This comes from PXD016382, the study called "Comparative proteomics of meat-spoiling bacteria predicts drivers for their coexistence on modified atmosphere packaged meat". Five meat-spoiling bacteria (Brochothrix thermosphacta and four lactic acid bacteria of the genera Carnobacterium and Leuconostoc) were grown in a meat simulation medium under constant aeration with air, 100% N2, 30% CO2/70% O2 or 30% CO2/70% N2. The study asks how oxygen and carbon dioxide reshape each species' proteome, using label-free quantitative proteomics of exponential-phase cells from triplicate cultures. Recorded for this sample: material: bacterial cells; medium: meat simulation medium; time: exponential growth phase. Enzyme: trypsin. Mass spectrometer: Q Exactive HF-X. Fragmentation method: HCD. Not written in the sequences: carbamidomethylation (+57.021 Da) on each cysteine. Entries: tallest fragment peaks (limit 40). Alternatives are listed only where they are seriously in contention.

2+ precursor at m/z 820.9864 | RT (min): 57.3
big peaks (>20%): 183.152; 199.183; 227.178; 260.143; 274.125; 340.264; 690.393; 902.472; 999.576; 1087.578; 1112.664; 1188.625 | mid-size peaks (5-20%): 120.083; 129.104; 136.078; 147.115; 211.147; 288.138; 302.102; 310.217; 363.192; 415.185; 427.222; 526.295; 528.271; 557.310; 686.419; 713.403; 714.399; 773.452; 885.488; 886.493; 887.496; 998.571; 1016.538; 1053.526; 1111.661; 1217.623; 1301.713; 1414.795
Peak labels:
- y1 +K, 147.115
- y3 +SE, 363.192
- y6 +PLL, 686.419
- y7 +S, 773.452
- y8 +N, 887.496
- y9 +E, 1016.538
- y10 +A, 1087.578
- y11 +T, 1188.625
- y12 +I, 1301.713
- y13 +L, 1414.795
- b2 +IL, 227.178
- b3 +L, 340.264
- y1-H2O, 129.104
- a2, 199.183
- internal-PL-CO, 183.152
- internal-PL, 211.147
Candidate sequences: {"ILLITAENSPLLSEK": 0.99}
Mods: none
Calculated monoisotopic mass: 1639.9396 Da
Share of listed intensity explained: 54%
Cleavages seen: 10 of 14
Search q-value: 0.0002
Source protein: MurR/RpiR family transcriptional regulator (RAK27_00210, A0AAW9JZW6)
Position in protein: 208-222
Residues the ladder does not order: P10-L12, S13-E14
Further peaks fit a co-eluting peptide: VLPISEVPDPVFAEK/2 at m/z 820.46, with b3 310.217, y6 690.393, y8 902.472, y11 1217.623